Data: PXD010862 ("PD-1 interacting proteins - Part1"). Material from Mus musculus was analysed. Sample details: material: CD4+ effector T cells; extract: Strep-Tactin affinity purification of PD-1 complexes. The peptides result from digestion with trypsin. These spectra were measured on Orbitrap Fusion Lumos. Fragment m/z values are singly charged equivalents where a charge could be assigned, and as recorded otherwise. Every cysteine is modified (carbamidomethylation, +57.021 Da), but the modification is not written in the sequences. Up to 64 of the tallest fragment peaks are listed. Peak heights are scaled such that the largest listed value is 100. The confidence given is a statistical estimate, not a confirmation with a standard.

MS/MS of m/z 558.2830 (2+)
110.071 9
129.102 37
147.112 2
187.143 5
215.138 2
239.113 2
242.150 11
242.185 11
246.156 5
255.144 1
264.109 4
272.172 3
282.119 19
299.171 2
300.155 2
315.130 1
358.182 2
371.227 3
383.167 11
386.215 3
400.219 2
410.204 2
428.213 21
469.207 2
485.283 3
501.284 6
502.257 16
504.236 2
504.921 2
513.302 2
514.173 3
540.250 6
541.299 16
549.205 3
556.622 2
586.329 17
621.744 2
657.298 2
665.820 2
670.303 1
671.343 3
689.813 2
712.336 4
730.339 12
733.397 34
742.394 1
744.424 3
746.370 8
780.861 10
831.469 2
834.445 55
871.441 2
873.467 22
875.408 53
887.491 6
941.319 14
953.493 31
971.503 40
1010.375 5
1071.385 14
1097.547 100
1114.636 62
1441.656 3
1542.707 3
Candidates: {"SGHTFTVNPR": 0.99}
Chemical formula: C48H74N16O15
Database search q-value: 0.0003
Source protein: Phostensin (Ppp1r18, Q8BQ30)
Position in protein: 448-457
Protein's organism: Mus musculus
Order not shown by the fragments: S1-G2, P9-R10
Interpreted peaks: 110.071: immonium H, 255.144: y2-NH3, 264.109: b3-H2O, 272.172: y2, 282.119: b3, 383.167: b4, 386.215: y3, 485.283: y4, 586.329: y5, 712.336: b7-H2O, 733.397: y6, 834.445: y7, 953.493: y8-H2O, 971.503: y8